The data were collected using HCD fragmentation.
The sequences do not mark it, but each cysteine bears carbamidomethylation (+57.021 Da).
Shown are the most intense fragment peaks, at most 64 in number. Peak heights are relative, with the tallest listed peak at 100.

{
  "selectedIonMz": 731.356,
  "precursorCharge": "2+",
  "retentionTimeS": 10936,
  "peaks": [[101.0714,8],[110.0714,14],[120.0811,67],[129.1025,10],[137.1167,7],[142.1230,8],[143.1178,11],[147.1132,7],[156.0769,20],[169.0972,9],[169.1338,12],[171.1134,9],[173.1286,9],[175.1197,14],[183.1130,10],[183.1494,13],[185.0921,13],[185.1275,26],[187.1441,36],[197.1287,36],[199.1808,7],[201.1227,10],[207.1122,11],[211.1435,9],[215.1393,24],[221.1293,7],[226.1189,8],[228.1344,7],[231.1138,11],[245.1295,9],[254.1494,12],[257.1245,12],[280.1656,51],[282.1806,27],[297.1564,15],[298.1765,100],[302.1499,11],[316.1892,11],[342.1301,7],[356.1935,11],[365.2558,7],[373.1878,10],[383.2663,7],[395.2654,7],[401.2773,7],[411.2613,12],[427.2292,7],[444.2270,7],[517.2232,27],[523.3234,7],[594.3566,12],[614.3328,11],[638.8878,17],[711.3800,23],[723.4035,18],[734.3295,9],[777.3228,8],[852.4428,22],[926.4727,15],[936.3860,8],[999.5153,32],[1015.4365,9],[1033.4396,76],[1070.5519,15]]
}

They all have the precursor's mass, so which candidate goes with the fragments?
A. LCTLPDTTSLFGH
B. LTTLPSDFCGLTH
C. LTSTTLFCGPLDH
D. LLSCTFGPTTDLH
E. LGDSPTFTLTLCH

Candidate B: LTTLPSDFCGLTH. b and y ions matched to peaks: 1 for A, 9 for B, 2 for C, 1 for D and 2 for E.

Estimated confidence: 0.99
Annotated peaks: 110.0714 [Imm-H], 120.0811 [Imm-F], 143.1178 [int GL-CO], 156.0769 [y1], 171.1134 [int GL], 183.1494 [int LP-CO], 185.0921 [int PS], 187.1441 [a2], 197.1287 [b2-H2O], 211.1435 [int LP], 215.1393 [b2], 257.1245 [y2], 298.1765 [b3-H2O], 316.1892 [b3], 411.2613 [b4-H2O], 427.2292 [y4], 517.2232 [y9++], 734.3295 [y6], 936.3860 [y8], 1015.4365 [y9-H2O], 1033.4396 [y9]